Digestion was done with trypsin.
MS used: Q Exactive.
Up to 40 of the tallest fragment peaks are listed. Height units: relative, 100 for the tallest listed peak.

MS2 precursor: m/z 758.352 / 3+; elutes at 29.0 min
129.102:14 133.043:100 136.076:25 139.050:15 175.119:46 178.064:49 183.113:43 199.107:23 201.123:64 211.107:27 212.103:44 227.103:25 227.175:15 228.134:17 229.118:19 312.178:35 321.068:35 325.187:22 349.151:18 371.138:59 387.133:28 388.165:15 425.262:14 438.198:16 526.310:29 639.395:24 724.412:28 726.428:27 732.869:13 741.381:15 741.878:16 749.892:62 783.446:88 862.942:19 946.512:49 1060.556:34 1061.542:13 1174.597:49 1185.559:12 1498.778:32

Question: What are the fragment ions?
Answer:
mz,ion
175.119,y1+
312.178,y2+
425.262,y3+
526.310,y4+
639.395,y5+
726.428,y6+
783.446,y7+
946.512,y8+
1060.556,y9+
1174.597,y10+
1498.778,y13+
749.892,y13++
862.942,y15++
229.118,b2+
741.381,y13-NH3++
211.107,b2-H2O+
371.138,b3-H2O+
201.123,a2+
199.107,int PE-CO
212.103,int PN
227.103,int PE
228.134,int NL
321.068,int C(cam)C(cam)
325.187,int PNL
387.133,int C(cam)PE
438.198,int PEPN
133.043,immonium C(cam)
136.076,immonium Y
741.878,y13-NH3++ iso1

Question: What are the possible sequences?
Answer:
* EVC(cam)C(cam)PEPNLNNYGSITLHR: 99%

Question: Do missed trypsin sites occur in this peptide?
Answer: No, none.